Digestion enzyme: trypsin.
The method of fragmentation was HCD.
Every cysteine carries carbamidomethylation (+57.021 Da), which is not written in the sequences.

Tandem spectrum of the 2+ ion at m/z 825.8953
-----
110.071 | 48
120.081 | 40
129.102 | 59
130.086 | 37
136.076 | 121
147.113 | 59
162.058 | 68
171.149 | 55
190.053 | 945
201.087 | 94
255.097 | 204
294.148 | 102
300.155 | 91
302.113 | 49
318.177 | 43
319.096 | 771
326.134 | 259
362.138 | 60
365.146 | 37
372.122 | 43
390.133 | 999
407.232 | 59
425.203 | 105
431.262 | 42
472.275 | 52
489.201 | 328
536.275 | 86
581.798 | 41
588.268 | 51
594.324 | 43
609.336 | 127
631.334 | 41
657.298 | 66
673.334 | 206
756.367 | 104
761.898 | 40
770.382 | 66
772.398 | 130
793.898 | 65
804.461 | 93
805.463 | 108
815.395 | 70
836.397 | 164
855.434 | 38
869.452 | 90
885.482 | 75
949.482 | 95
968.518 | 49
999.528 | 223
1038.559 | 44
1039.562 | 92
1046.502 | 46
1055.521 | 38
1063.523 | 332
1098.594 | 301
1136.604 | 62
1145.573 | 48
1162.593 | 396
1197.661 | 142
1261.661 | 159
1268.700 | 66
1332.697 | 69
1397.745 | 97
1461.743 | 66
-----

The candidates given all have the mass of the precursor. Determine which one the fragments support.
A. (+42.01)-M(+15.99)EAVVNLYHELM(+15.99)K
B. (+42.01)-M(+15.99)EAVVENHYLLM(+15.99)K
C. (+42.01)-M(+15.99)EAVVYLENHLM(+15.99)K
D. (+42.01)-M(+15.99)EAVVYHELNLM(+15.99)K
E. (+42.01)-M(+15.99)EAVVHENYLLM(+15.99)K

A, (+42.01)-M(+15.99)EAVVNLYHELM(+15.99)K. Ion types: b and y; matched: 20 for A, 15 for B, 15 for C, 15 for D and 15 for E.

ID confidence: 99%
Explained peaks: 147.113 is y1, 294.148 is y2, 407.232 is y3, 536.275 is y4, 673.334 is y5, 836.397 is y6, 949.482 is y7, 1063.523 is y8, 1162.593 is y9, 581.798 is y9++, 1261.661 is y10, 631.334 is y10++, 1332.697 is y11, 1461.743 is y12, 190.053 is b1, 319.096 is b2, 390.133 is b3, 489.201 is b4, 588.268 is b5, 815.395 is b7, 129.102 is y1-H2O, 130.086 is y1-NH3, 472.275 is y4-CH4SO, 609.336 is y5-CH4SO, 772.398 is y6-CH4SO, 885.482 is y7-CH4SO, 999.528 is y8-CH4SO, 1046.502 is y8-NH3, 1098.594 is y9-CH4SO, 1145.573 is y9-NH3, 1197.661 is y10-CH4SO, 1268.700 is y11-CH4SO, 1397.745 is y12-CH4SO, 255.097 is b2-CH4SO, 326.134 is b3-CH4SO, 372.122 is b3-H2O, 425.203 is b4-CH4SO, 162.058 is a1, 362.138 is a3, 793.898 is precursor-CH4SO++, 201.087 is internal-EA, 300.155 is internal-EAV, 110.071 is imm(H), 136.076 is imm(Y)